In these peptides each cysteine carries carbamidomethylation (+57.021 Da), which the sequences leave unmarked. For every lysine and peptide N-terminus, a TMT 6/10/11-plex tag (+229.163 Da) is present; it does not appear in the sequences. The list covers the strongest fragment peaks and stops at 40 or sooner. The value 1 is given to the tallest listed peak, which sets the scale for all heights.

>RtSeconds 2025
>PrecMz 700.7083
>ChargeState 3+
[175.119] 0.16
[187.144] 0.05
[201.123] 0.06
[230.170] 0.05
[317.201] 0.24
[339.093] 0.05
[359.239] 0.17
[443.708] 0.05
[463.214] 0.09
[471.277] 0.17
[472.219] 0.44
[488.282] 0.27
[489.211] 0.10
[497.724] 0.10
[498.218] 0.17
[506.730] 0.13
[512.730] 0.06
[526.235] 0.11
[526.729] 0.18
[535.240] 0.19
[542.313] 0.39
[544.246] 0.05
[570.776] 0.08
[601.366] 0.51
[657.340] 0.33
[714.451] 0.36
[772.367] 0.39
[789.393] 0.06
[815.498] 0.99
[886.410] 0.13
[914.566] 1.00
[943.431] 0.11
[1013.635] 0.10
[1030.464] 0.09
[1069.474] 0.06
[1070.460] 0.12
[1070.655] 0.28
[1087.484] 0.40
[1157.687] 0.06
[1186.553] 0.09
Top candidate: SPGADDNGSGVVTILEALR
Reliability: 99%
Other candidates: -
Mods: only the fixed ones | Formula: C86[13C]4H151N24[15N]O32 | Calculated monoisotopic mass: 2099.1062 Da | Precursor error: -1.5 ppm | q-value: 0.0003 | Protein: Peptide hydrolase (CTHT_0046490, G0S9N1) | Protein's organism: Chaetomium thermophilum
Fragment matches:
y(1): 175.12
internal VT: 201.12
whole tag: 230.17
b(1): 317.20
y(3): 359.24
b(3): 471.28
y(4): 488.28
b(4): 542.31
y(5): 601.37
b(5): 657.34
y(6): 714.45
b(6): 772.37
y(7): 815.50
b(7): 886.41
y(8): 914.57
b(8): 943.43
y(9): 1013.64
b(9): 1030.46
b(10)-H2O: 1069.47
b(10)-NH3: 1070.46
y(10): 1070.66
b(10): 1087.48
y(11): 1157.69
b(11): 1186.55

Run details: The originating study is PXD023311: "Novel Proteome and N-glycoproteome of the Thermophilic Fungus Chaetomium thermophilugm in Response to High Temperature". In terms of species, the sample is from Thermochaetoides thermophila. Sample conditions: strain: CGMCC 3.17990; material: mycelium; medium: CCM medium; time: 3 days growth; temperature: 30, 50 and 55 °C mixed in one TMT set; fraction: 17. The peptides result from digestion with trypsin. The measurements used Q Exactive Plus as the mass spectrometer and HCD for fragmentation.